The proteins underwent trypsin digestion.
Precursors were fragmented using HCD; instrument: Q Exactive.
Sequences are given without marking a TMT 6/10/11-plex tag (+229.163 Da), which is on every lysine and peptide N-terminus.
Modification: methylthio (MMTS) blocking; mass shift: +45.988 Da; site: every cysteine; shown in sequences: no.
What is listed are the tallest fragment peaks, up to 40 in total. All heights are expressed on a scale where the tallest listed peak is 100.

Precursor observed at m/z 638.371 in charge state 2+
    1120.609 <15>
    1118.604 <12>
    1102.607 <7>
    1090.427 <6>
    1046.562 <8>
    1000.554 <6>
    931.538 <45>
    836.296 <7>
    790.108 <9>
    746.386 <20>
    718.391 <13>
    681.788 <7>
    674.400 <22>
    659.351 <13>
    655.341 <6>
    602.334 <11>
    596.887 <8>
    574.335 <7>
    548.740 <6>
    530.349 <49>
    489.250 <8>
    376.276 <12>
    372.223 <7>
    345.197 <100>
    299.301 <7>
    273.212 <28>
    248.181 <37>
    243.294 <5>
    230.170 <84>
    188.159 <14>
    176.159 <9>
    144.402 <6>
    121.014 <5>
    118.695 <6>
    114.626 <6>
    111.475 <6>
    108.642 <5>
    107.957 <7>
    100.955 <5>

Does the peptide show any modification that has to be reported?
Yes. To report: deamidation on N1.

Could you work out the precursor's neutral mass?
1274.727 Da, obtained as 2 × (m/z − 1.00728).

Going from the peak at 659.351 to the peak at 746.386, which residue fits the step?
Observed 87.035, residue mass 87.032, matched to serine (S).

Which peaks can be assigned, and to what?
intact tag	230.170
b1+	345.197
y1+	376.276
b3+	489.250
y3+	530.349
a4+	574.335
b4+	602.334
b5+	659.351
y5+	674.400
a6+	718.391
b6+	746.386
y8+	931.538

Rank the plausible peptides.
N(deam)GSLGSPGK (very high)